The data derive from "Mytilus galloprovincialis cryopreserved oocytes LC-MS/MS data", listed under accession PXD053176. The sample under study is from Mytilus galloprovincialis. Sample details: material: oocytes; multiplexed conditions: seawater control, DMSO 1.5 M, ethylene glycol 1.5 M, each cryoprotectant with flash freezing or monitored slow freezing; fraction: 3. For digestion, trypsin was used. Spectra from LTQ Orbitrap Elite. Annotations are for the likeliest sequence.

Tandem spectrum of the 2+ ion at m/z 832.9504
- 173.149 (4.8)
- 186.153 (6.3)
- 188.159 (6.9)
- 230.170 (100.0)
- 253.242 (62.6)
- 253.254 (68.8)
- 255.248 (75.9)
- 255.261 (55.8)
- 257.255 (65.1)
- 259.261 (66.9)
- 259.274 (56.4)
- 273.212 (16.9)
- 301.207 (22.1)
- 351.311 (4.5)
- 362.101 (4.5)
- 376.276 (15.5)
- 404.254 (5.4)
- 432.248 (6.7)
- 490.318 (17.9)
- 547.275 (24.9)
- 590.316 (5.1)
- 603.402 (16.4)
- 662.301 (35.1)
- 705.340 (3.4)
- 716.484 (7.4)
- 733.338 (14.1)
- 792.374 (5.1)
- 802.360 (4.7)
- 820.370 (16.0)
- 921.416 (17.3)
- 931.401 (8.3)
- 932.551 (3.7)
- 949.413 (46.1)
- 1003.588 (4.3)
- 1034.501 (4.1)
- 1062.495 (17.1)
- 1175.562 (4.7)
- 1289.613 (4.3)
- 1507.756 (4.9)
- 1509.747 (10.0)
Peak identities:
230.170,tag ion
273.212,a1+
301.207,b1+
362.101,internal MDD
376.276,y1+
404.254,a2+
432.248,b2+
490.318,y2+
547.275,b3+
603.402,y3+
662.301,b4+
705.340,a5+
716.484,y4+
733.338,b5+
792.374,a6+
802.360,b6-H2O+
820.370,b6+
921.416,a7+
931.401,b7-H2O+
932.551,y6+
949.413,b7+
1003.588,y7+
1034.501,a8+
1062.495,b8+
1289.613,b10+
Ranking: {"[+229.1629]-AMDDASEILNK[+229.1629]": "99%"}
Formula: C65[13C]8H123N15[15N]2O24S
Precursor error: +0.3 ppm
Cleavages seen: 10 of 10
Protein: MICOS complex subunit MIC60 (MGAL_10B032260, A0A8B6F587)
Location: 232-242